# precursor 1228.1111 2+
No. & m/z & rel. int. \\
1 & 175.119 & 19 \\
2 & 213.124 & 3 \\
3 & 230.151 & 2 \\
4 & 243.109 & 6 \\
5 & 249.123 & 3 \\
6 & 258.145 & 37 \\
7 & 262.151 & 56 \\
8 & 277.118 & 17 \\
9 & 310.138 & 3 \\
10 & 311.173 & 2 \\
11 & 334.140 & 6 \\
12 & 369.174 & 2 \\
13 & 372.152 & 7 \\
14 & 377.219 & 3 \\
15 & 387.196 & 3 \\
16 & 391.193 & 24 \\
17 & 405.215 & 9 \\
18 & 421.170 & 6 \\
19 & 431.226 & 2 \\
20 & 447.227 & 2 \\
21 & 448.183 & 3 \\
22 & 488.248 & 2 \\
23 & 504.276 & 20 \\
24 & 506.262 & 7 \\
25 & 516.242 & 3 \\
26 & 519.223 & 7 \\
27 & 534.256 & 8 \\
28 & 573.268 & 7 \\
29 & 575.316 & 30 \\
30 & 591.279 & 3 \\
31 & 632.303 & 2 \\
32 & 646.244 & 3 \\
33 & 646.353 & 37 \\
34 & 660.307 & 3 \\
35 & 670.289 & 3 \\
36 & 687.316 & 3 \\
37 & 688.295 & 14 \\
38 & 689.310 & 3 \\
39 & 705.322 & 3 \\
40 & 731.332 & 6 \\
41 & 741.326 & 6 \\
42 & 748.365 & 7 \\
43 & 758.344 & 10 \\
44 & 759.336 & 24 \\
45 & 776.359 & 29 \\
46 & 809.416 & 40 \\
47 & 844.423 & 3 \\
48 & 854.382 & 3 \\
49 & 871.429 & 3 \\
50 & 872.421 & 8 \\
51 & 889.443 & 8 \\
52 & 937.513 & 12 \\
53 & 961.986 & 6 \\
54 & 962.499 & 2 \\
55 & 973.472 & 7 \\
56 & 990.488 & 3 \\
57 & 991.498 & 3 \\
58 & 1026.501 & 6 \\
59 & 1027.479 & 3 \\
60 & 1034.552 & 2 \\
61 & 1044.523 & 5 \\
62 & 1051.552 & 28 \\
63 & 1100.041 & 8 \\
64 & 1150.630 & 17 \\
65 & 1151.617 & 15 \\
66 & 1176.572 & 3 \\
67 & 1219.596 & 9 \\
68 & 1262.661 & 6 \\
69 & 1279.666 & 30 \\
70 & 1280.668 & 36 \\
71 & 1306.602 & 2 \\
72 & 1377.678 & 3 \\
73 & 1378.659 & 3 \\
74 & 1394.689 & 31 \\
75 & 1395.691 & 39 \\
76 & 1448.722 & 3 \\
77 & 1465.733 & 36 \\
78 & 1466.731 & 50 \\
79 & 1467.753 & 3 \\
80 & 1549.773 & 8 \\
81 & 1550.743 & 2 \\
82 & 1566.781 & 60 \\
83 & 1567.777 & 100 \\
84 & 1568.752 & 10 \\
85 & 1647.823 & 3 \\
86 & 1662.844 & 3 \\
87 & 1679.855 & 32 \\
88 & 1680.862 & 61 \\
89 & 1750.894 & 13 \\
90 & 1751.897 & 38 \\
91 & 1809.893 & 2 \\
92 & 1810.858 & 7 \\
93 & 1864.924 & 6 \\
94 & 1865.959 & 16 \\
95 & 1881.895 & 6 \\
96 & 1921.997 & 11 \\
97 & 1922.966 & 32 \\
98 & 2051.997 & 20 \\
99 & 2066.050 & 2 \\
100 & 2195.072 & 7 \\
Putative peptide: SGIFEGNALTADEVNKYAALESR - almost certain, 99%
Molecular formula: C106H167N29O38
Theoretical neutral mass: 2454.2027 Da
Bonds covered: 20 of 22
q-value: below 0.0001
Neutral mass: 2454.208 Da
Stretches of unproven order: S1-I3
Ion assignments: 175.119 [y1]; 230.151 [a3]; 243.109 [internal GNA]; 249.123 [internal FE-CO]; 258.145 [b3]; 262.151 [y2]; 277.118 [internal FE]; 334.140 [internal FEG]; 372.152 [internal EGNA]; 377.219 [a4]; 391.193 [y3]; 405.215 [b4]; 447.227 [internal GIFE]; 448.183 [internal FEGN]; 504.276 [y4]; 506.262 [a5]; 516.242 [b5-H2O]; 534.256 [b5]; 573.268 [b6-H2O]; 575.316 [y5]; 591.279 [b6]; 646.353 [y6]; 687.316 [b7-H2O]; 688.295 [b7-NH3]; 705.322 [b7]; 748.365 [a8]; 758.344 [b8-H2O]; 759.336 [b8-NH3]; 776.359 [b8]; 809.416 [y7]; 871.429 [b9-H2O]; 872.421 [b9-NH3]; 889.443 [b9]; 937.513 [y8]; 962.499 [a10]; 973.472 [b10-NH3]; 990.488 [b10]; 991.498 [b10 isotope]; 1051.552 [y9]; 1150.630 [y10]; 1219.596 [p-NH3++]; 1279.666 [y11]; 1280.668 [y11 isotope]; 1377.678 [y12-NH3]; 1394.689 [y12]; 1395.691 [y12 isotope]; 1448.722 [y13-NH3]; 1465.733 [y13]; 1466.731 [y13 isotope]; 1566.781 [y14]; 1567.777 [y14 isotope]; 1662.844 [y15-NH3]; 1679.855 [y15]; 1680.862 [y15 isotope]; 1750.894 [y16]; 1864.924 [y17]

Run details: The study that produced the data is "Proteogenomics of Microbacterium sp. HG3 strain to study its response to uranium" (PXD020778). Sampled organism(s): Microbacterium sp. Conditions of this sample: strain: HG3. Proteolytic enzyme: trypsin. Analysis was carried out on Q Exactive HF.